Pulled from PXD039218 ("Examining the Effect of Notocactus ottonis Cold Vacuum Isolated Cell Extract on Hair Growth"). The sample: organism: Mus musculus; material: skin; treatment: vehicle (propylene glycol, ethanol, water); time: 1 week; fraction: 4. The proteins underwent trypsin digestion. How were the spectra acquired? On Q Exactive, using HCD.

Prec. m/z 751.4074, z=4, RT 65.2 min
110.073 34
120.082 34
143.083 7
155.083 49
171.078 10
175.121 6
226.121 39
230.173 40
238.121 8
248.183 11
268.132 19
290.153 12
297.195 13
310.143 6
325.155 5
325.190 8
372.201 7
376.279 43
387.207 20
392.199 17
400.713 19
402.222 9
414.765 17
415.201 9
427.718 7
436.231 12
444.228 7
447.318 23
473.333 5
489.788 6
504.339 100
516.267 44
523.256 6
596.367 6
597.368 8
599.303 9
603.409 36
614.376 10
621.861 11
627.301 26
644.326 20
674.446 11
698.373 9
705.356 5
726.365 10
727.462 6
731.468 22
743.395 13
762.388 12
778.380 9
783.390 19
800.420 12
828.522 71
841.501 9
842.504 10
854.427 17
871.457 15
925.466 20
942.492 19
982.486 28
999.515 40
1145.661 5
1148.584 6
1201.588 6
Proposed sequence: (+229.16)-GNDGAVGAAGPPGPTGPTGPP(+15.99)GFPGAVGAK(+229.16)
Conf.: moderate, 70%
Annotation: {"120.082": "immonium F", "143.083": "AA internal", "155.083": "GP internal", "171.078": "P(+15.99)G internal", "226.121": "AGP internal", "230.173": "cleaved tag", "268.132": "GPP(+15.99) internal", "325.155": "GPP(+15.99)G internal", "325.190": "PGAV internal", "376.279": "y1", "414.765": "y7²⁺", "415.201": "PP(+15.99)GF internal", "447.318": "y2", "504.339": "y3", "516.267": "b3", "523.256": "PTGPP(+15.99)G internal", "603.409": "y4", "621.861": "y11²⁺", "627.301": "b5-NH3", "644.326": "b5", "674.446": "y5", "726.365": "b6-NH3", "731.468": "y6", "743.395": "b6", "783.390": "b7-NH3", "800.420": "b7", "828.522": "y7", "854.427": "b8-NH3", "871.457": "b8", "925.466": "b9-NH3", "942.492": "b9", "982.486": "b10-NH3", "999.515": "b10", "1145.661": "y10"}